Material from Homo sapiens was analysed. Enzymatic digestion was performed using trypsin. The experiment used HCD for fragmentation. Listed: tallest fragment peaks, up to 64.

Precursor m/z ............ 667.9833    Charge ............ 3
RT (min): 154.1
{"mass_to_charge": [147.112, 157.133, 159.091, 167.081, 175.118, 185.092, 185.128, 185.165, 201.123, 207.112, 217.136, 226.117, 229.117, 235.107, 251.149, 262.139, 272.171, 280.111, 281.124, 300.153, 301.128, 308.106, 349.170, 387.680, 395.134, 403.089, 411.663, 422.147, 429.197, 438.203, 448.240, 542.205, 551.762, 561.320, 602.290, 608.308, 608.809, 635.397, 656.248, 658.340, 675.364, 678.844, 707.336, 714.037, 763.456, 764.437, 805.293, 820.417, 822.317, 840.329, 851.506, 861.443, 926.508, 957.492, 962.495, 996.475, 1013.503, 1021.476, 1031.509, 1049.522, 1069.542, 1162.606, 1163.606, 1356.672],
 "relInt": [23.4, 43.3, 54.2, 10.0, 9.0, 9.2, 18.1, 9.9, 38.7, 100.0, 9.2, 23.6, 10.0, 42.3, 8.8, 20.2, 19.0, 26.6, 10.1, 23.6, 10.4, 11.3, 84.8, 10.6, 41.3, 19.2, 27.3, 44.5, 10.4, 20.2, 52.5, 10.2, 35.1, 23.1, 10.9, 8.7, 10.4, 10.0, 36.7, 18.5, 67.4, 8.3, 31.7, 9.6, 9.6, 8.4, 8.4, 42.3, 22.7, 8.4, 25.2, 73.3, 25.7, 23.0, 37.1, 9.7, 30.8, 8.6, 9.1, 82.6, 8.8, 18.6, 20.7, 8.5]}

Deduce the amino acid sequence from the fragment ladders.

The precursor at m/z 667.9833, charge 3+, has a neutral mass of 2000.928 Da.

Start at 19.018 (water plus a proton) and follow the y series from the C-terminus:
y1 147.112: +128.094 = K
y2 262.139: +115.027 = D
y3 349.170: +87.031 = S
y4 448.240: +99.070 = V
y5 561.320: +113.080 = L/I
y6 675.364: +114.044 = N
y7 861.443: +186.079 = W
y8 962.495: +101.052 = T
y9 1049.522: +87.027 = S
y10 1162.606: +113.084 = L/I
Remaining mass between the last y ion and MH+: 839.33 = an unread stretch

b ladder from the N-terminus, baseline proton = 1.007:
b2 235.107: +234.100 = maybe A + Y, or F + S, or H + P; order not shown
b3 395.134: +160.027 = C(+57.02)
b4 542.205: +147.071 = F
b5 656.248: +114.043 = N
b7 840.329: +184.081 = maybe P + S; order not shown

So far the sequence reads [gap 234.100]C[Carbamidomethyl]FN[gap 184.081]LSTWNLVSDK, with masses in place of the unread parts. Read L as L or I.

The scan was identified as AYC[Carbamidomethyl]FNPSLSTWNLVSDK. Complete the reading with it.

Gap 234.100 -> AY (234.100)
Gap 184.081 -> PS (184.085)
Calculated mass 2000.930 Da; observed 2000.928 Da.

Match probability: 99%
Marked peaks: y1 at 147.11, y2 at 262.14, y3 at 349.17, y4 at 448.24, y5 at 561.32, y6 at 675.36, y7 at 861.44, y8 at 962.50, y9 at 1049.52, y10 at 1162.61, b2 at 235.11, b3 at 395.13, b4 at 542.21, b5 at 656.25, b7 at 840.33, y6-NH3 at 658.34, y9-H2O at 1031.51, b7-H2O at 822.32, a2 at 207.11, internal-PS-H2O at 167.08, internal-PS at 185.09, internal-SL at 201.12, internal-C[Carbamidomethyl]F-CO at 280.11, internal-WN at 301.13, internal-C[Carbamidomethyl]F at 308.11, internal-C[Carbamidomethyl]FN at 422.15, imm W at 159.09, y10 13C at 1163.61